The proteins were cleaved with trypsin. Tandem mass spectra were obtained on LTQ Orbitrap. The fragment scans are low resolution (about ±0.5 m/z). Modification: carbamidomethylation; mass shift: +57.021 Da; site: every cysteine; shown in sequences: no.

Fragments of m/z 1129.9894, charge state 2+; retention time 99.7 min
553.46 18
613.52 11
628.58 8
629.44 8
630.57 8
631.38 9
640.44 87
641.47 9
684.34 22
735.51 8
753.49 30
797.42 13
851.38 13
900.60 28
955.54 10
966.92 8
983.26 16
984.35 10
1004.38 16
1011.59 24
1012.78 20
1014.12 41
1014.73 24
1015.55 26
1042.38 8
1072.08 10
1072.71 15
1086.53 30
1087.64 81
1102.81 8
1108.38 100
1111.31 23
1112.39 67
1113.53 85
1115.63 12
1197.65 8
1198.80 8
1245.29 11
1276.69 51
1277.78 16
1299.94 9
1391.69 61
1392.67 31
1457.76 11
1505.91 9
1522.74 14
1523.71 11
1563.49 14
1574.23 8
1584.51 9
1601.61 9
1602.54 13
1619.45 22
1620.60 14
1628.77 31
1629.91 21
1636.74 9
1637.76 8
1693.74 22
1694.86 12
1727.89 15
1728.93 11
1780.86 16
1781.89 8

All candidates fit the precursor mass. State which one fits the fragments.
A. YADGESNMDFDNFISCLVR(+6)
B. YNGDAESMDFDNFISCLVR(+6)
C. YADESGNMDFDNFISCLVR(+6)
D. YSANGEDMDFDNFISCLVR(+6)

(C)
Matches (b and y ions) = 14 for A, 11 for B, 16 for C and 12 for D.

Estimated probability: 99%
Marked peaks: y4 at 553.46 | y5 at 640.44 | y5 13C at 641.47 | y6-H2O at 735.51 | y6 at 753.49 | b8-NH3 at 851.38 | y7 at 900.60 | y16++ at 955.54 | b9 at 983.26 | b9 13C at 984.35 | y8 at 1014.73 | b10-H2O at 1112.39 | b10-NH3 at 1113.53 | b11 at 1245.29 | y10 at 1276.69 | y10 13C at 1277.78 | y11 at 1391.69 | y11 13C at 1392.67 | y12 at 1522.74 | y12 13C at 1523.71 | b14-H2O at 1601.61 | b14-NH3 at 1602.54 | y13 at 1636.74 | y13 13C at 1637.76 | y14 at 1693.74 | y14 13C at 1694.86 | y15 at 1780.86 | y15 13C at 1781.89